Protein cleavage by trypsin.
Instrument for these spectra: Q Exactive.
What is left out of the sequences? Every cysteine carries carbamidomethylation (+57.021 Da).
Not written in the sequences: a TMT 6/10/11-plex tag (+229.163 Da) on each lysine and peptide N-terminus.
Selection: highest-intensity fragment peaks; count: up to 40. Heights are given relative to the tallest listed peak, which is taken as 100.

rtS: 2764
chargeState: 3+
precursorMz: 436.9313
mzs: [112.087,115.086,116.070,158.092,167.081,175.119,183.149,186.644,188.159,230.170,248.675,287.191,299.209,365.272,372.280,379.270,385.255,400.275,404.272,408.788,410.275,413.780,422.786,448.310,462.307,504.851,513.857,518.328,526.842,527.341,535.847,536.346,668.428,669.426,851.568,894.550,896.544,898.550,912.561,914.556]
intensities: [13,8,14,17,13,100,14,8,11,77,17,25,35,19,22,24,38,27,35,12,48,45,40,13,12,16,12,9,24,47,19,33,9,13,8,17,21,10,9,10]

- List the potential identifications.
  GIKS[Phospho]PIR
Posterior probability: 99%

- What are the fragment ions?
  112.09 (immonium R-NH3), 158.09 (y1-NH3), 175.12 (y1), 230.17 (cleaved tag), 287.19 (b1), 372.28 (a2), 379.27 (b3^2), 385.26 (y3), 400.28 (b2), 404.27 (p-H3PO4^3), 413.78 (b4-H3PO4^2), 462.31 (b5-H3PO4^2)

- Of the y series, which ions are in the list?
  y1 and y3.

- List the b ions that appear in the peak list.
  b1, b2 and b3.

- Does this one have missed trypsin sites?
  Cleavage was missed after K3, for a total of 1.

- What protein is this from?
  SMC5-SMC6 complex localization factor protein 2 (SLF2, Q8IX21), residues 698 to 704.